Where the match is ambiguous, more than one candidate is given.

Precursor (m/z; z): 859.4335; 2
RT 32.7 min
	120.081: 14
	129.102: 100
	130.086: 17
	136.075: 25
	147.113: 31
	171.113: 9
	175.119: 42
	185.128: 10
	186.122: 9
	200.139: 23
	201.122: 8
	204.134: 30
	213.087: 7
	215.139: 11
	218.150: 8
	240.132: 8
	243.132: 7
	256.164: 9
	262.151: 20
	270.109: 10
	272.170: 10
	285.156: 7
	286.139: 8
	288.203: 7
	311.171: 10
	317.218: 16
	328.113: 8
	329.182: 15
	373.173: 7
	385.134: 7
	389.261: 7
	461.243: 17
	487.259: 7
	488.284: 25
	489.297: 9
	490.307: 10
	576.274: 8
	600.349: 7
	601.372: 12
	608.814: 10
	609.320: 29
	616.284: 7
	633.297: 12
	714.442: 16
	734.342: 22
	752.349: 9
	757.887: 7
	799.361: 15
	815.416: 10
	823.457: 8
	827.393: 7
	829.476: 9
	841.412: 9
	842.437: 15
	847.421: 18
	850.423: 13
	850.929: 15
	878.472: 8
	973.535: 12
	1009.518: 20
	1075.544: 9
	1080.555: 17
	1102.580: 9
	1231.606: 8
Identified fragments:
ion	m/z
y1 +K	147.113
y2 +G	204.134
y3 +I	317.218
y5 +GN	488.284
y6 +I	601.372
y7 +L	714.442
y8 +D	829.476
y10 +GS	973.535
y11 +E	1102.580
y12 +E	1231.606
b2 +AK	200.139
b3 +E	329.182
b5 +SA	487.259
b6 +E	616.284
y1-H2O	129.102
y1-NH3	130.086
y2-H2O	186.122
y16-NH3++	815.416
b3-H2O	311.171
parent-H2O++	850.423
parent-NH3++	850.929
IGN internal	285.156
GSDL internal	373.173
Match: AKESAEEGSDLIGNIGK
Probability: 99%
Other possibilities: none close
Precursor mass error: -0.3 ppm | Matched intensity: 45% | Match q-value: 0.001 | Precursor neutral mass: 1716.852 Da | Order taken from the database: A1-K2, S4-A5, G8-S9, G13-N14

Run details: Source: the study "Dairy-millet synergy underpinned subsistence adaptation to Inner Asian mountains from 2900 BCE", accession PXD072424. Sample conditions: organism: Homo sapiens; material: dental calculus; extract: EDTA demineralization, FASP tryptic digest. Cleaved with trypsin. Instrument: Q Exactive HF.